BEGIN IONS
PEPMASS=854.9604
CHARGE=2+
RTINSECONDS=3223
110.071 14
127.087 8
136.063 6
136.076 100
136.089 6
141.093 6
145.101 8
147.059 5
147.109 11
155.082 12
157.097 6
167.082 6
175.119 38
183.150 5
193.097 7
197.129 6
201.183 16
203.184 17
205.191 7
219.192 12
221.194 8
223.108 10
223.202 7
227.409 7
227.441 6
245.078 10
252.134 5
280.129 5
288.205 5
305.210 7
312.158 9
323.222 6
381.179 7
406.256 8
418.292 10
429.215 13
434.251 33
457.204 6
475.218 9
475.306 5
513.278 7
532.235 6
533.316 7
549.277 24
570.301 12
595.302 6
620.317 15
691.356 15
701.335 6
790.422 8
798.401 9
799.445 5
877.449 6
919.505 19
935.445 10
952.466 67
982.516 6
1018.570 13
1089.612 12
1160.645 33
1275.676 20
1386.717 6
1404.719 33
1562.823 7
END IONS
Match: (+304.21)-EDAAVSC(+71.04)LVSALR
Assignment confidence: 70%
Measured neutral mass: 1707.906 Da
Assigned peaks: y1 175.119; y2 288.205; cleaved tag 305.210; a1 406.256; b1 434.251; b2 549.277; b3 620.317; b4 691.356; b5 790.422; b6 877.449; y8 919.505; y9 1018.570; y10 1089.612; y11 1160.645; y12 1275.676

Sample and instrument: The sample under study is from Capra hircus. Sample details: strain: Anhui white goat; material: ovary; itraq mix: prepubertal and pubertal ovaries. Peptides were produced with trypsin as the protease. Run on Q Exactive HF.